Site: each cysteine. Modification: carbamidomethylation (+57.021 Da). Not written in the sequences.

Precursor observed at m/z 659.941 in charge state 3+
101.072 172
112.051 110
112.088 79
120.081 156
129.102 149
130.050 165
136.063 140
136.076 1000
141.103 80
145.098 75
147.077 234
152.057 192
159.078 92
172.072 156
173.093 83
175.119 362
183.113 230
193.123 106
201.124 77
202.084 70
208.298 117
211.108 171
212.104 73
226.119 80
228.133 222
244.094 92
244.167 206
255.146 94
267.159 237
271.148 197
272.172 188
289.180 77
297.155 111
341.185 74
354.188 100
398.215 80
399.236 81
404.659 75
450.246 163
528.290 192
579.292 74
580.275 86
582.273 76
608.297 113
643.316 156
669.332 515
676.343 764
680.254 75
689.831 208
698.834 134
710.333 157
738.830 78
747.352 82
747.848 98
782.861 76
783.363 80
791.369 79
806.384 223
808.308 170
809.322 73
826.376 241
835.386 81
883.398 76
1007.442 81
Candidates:
* RNT(+79.97)GGNQYTDDPEFQR - secure
Mods: phosphorylation on T3; Theoretical neutral mass: 1976.8014 Da; Cleavages seen: 9 of 15; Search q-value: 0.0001; Protein's organism: Neurospora crassa
Marked peaks:
175.119	y1
450.246	y3
579.292	y4
676.343	y5
791.369	y6
1007.442	y8
271.148	b2
680.254	b6
808.308	b7
404.659	b7++
354.188	b3-H3PO4
582.273	b6-H3PO4
710.333	b7-H3PO4
101.072	immonium Q
112.088	immonium R-NH3
120.081	immonium F
136.076	immonium Y

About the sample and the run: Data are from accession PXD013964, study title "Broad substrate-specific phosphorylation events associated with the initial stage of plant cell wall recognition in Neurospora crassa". Organism: Neurospora crassa. Digestion was done with trypsin. The mass spectrometer used for acquisition was Q Exactive.